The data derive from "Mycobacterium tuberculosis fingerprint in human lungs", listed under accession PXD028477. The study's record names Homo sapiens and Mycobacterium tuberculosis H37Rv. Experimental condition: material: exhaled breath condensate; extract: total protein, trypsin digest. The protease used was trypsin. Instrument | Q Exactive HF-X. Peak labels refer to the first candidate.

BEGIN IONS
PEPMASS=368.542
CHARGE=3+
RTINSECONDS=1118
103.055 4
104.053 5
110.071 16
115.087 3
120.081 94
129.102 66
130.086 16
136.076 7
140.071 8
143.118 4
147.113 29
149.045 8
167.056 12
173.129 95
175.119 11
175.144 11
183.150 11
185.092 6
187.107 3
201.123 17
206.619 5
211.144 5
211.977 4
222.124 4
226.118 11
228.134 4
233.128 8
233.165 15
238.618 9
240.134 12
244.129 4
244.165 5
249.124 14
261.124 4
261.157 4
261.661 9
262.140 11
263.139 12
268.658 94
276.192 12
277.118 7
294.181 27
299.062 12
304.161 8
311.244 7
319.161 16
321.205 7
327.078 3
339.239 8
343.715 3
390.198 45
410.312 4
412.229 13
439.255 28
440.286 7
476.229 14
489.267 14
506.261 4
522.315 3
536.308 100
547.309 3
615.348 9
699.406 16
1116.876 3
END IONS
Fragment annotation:
y1 +K	147.113
y2 +D	262.140
y3 +G	319.161
y4 +A	390.198
y5 +V	489.267
y7 +PI	699.406
b2 +FE	277.118
b5 +KPI	615.348
y1-H2O	129.102
y1-NH3	130.086
y2-H2O	244.129
a2	249.124
internal VAG	228.134
internal KPI	339.239
F immonium	120.081
First choice: FEKPIVAGDK (prob. 0.99)
Calculated mass: 1102.6023 Da
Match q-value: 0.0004
Organism: Mycobacterium tuberculosis
Observed mass: 1102.604 Da